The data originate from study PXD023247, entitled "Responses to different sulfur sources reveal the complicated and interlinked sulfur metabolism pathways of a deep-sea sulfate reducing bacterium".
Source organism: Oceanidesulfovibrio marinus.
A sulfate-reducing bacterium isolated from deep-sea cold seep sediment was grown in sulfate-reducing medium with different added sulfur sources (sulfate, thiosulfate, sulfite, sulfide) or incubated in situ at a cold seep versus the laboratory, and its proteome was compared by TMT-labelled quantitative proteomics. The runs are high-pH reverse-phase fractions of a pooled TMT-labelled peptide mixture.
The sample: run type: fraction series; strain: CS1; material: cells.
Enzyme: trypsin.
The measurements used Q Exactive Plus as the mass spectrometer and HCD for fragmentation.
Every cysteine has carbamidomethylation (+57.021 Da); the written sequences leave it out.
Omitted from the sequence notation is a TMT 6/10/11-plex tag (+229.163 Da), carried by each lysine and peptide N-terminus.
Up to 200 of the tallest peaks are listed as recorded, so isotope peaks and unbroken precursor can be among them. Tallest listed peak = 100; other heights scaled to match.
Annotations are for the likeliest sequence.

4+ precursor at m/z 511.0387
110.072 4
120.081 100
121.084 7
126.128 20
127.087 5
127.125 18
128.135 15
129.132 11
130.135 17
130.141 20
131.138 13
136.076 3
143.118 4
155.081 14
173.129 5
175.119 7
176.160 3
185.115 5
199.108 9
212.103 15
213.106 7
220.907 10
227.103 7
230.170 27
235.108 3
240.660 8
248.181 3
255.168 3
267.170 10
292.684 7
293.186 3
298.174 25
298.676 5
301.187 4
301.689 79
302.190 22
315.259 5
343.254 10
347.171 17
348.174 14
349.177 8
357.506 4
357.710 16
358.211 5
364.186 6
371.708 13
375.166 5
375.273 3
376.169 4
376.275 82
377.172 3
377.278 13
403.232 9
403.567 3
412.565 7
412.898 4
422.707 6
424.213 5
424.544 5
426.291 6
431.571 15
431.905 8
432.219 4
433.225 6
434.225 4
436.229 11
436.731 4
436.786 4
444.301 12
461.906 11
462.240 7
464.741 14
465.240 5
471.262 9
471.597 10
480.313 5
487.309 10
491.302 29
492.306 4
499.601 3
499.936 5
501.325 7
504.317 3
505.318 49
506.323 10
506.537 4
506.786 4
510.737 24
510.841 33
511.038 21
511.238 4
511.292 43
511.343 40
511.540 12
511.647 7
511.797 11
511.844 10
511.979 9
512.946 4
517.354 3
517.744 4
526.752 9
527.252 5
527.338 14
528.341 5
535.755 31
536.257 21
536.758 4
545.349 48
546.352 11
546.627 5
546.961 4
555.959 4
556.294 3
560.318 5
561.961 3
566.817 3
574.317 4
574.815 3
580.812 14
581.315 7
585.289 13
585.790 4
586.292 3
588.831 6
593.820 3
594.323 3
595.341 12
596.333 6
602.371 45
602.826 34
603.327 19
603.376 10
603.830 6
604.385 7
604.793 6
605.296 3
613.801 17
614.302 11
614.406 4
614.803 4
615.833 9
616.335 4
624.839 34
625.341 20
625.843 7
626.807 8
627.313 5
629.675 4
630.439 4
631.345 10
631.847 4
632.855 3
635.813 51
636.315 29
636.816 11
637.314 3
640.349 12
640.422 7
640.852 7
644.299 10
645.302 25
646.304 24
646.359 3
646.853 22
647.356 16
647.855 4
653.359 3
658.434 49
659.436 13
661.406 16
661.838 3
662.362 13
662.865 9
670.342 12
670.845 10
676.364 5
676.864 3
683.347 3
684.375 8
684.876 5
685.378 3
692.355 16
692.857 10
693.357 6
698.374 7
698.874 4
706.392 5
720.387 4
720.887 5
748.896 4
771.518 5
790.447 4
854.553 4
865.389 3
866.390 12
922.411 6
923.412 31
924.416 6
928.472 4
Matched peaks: 376.275 (y1 +K) | 505.318 (y2 +E) | 602.371 (y3 +P) | 301.689 (y3²⁺) | 535.755 (y7²⁺) | 585.289 (y8²⁺ +V) | 635.813 (y9²⁺ +T) | 692.355 (y10²⁺ +I) | 748.896 (y11²⁺ +L) | 343.254 (b1 +I) | 444.301 (b2 +T) | 545.349 (b3 +T) | 658.434 (b4 +L) | 771.518 (b5 +I) | 487.309 (y2-H2O) | 292.684 (y3-H2O²⁺) | 526.752 (y7-H2O²⁺) | 626.807 (y9-H2O²⁺) | 683.347 (y10-H2O²⁺) | 426.291 (b2-H2O) | 527.338 (b3-H2O) | 640.422 (b4-H2O) | 854.553 (b6-H2O) | 315.259 (a1) | 517.354 (a3) | 630.439 (a4) | 506.537 (prec-H2O⁴⁺) | 506.786 (prec-NH3⁴⁺) | 511.038 (prec⁴⁺) | 199.108 (int. PE-CO) | 227.103 (int. PE) | 298.174 (int. TVP) | 120.081 (immonium F) | 230.170 (whole tag) | 126.128 (reporter) | 127.125 (reporter) | 128.135 (reporter) | 129.132 (reporter) | 130.135 (reporter) | 130.141 (reporter) | 131.138 (reporter) | 121.084 (immonium F M+1) | 293.186 (y3-H2O²⁺ M+1) | 302.190 (y3²⁺ M+1) | 377.278 (y1 M+1) | 506.323 (y2 M+1) | 511.292 (prec⁴⁺ M+1) | 511.540 (prec⁴⁺ M+2) | 527.252 (y7-H2O²⁺ M+1) | 528.341 (b3-H2O M+1) | 536.257 (y7²⁺ M+1) | 536.758 (y7²⁺ M+2) | 546.352 (b3 M+1) | 585.790 (y8²⁺ M+1) | 586.292 (y8²⁺ M+2) | 603.376 (y3 M+1) | 627.313 (y9-H2O²⁺ M+1) | 636.315 (y9²⁺ M+1) | 636.816 (y9²⁺ M+2) | 637.314 (y9²⁺ M+3) | 659.436 (b4 M+1) | 692.857 (y10²⁺ M+1) | 693.357 (y10²⁺ M+2)
Interpretation: ITTLITVPEGFPEK with a calcium ion in place of two protons (+37.947 Da); the site is not settled, good, 90%
Protein: Osmotically inducible protein OsmC (DQK91_04520, A0A6P1ZK12)